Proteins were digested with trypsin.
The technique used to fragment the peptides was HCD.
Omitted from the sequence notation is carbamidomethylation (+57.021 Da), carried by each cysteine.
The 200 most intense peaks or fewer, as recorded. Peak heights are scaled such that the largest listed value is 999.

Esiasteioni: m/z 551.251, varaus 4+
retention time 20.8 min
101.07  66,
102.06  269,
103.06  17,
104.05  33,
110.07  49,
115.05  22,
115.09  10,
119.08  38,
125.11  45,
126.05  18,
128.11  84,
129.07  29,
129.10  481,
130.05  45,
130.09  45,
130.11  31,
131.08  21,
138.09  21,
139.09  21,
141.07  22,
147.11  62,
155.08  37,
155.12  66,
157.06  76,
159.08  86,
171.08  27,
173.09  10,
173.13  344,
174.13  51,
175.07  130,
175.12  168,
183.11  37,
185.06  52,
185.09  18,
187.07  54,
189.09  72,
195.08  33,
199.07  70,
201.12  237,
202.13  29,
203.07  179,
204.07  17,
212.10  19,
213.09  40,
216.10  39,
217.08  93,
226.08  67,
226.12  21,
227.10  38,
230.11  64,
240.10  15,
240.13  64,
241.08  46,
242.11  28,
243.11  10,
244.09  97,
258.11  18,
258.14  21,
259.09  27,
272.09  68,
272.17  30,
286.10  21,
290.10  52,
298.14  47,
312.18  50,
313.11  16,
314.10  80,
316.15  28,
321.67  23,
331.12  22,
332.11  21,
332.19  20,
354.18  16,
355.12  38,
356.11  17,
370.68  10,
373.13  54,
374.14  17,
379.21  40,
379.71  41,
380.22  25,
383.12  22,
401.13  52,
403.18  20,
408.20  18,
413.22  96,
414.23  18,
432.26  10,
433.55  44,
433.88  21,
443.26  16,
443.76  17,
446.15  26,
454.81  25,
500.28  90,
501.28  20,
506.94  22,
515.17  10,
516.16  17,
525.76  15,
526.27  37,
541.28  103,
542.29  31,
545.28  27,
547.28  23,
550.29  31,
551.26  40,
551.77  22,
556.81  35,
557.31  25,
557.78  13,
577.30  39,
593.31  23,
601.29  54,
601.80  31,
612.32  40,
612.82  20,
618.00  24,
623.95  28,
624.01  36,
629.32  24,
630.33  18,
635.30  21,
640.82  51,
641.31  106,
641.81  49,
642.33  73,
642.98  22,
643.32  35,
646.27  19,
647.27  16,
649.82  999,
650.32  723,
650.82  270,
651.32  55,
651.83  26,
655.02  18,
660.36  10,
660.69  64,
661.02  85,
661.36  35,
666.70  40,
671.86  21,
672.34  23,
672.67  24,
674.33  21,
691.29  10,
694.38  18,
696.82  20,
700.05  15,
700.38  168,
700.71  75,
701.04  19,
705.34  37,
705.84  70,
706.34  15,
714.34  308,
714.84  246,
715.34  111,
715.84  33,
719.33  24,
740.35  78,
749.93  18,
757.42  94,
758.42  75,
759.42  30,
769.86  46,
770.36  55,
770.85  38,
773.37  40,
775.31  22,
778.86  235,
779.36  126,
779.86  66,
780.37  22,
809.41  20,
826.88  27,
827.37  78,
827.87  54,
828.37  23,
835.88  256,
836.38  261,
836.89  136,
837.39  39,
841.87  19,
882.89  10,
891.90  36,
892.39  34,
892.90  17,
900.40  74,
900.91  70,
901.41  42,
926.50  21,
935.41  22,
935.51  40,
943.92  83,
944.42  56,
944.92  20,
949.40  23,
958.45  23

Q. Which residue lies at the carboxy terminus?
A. Residue: arginine (R).

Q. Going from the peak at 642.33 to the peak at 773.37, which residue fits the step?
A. A difference of 131.04 is observed; it matches methionine (M), residue mass 131.04.

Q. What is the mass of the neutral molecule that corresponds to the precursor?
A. 2200.975 Da, which is the difference m/z − 1.00728 multiplied by 4.

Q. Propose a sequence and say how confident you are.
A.
1. LSDSENEEPSRGQMTQTHR - almost certain

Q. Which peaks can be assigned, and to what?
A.
175.12 → y1
312.18 → y2
413.22 → y3
541.28 → y4
642.33 → y5
321.67 → y5(2+)
773.37 → y6
958.45 → y8
557.78 → y9(2+)
601.29 → y10(2+)
649.82 → y11(2+)
433.55 → y11(3+)
714.34 → y12(2+)
778.86 → y13(2+)
835.88 → y14(2+)
900.40 → y15(2+)
943.92 → y16(2+)
201.12 → b2
316.15 → b3
403.18 → b4
646.27 → b6
775.31 → b7
640.82 → y11-18(2+)
641.31 → y11-17(2+)
705.34 → y12-18(2+)
705.84 → y12-17(2+)
769.86 → y13-18(2+)
826.88 → y14-18(2+)
827.37 → y14-17(2+)
891.90 → y15-17(2+)
935.41 → y16-17(2+)
183.11 → b2-18
298.14 → b3-18
173.13 → a2
175.07 → int. SD-28
185.06 → int. SD-18
185.09 → int. PS
189.09 → int. SE-28
199.07 → int. SE-18
203.07 → int. SD
212.10 → int. TQ-18
216.10 → int. EN-28
217.08 → int. SE
226.08 → int. EN-18
227.10 → int. EP
230.11 → int. TQ
241.08 → int. EE-18
244.09 → int. EN
259.09 → int. EE
272.09 → int. SDS-18
290.10 → int. SDS
313.11 → int. SEN-18
314.10 → int. DSE-18
331.12 → int. SEN
332.11 → int. DSE
355.12 → int. ENE-18
373.13 → int. ENE
446.15 → int. DSEN
526.27 → int. PSRGQ
101.07 → Q immonium
102.06 → E immonium
104.05 → M immonium
110.07 → H immonium
103.06 → E immonium M+1
174.13 → a2 M+1
202.13 → b2 M+1
204.07 → int. SD M+1
374.14 → int. ENE M+1
414.23 → y3 M+1
433.88 → y11(3+) M+1
542.29 → y4 M+1
601.80 → y10(2+) M+1
641.81 → y11-17(2+) M+1
647.27 → b6 M+1
650.32 → y11(2+) M+1
650.82 → y11(2+) M+2
651.32 → y11(2+) M+3
706.34 → y12-17(2+) M+1
714.84 → y12(2+) M+1
715.34 → y12(2+) M+2
715.84 → y12(2+) M+3
770.36 → y13-18(2+) M+1
779.36 → y13(2+) M+1
779.86 → y13(2+) M+2
780.37 → y13(2+) M+3
827.87 → y14-17(2+) M+1
828.37 → y14-17(2+) M+2
836.38 → y14(2+) M+1
836.89 → y14(2+) M+2
837.39 → y14(2+) M+3
892.39 → y15-17(2+) M+1
892.90 → y15-17(2+) M+2
900.91 → y15(2+) M+1
901.41 → y15(2+) M+2
944.42 → y16(2+) M+1
944.92 → y16(2+) M+2
Probable second peptide in the scan: VTQEEIKKEPEKPIDREK [z=4] - y1 147.11, y3 432.26, y4 547.28, y5 660.36, y6 757.42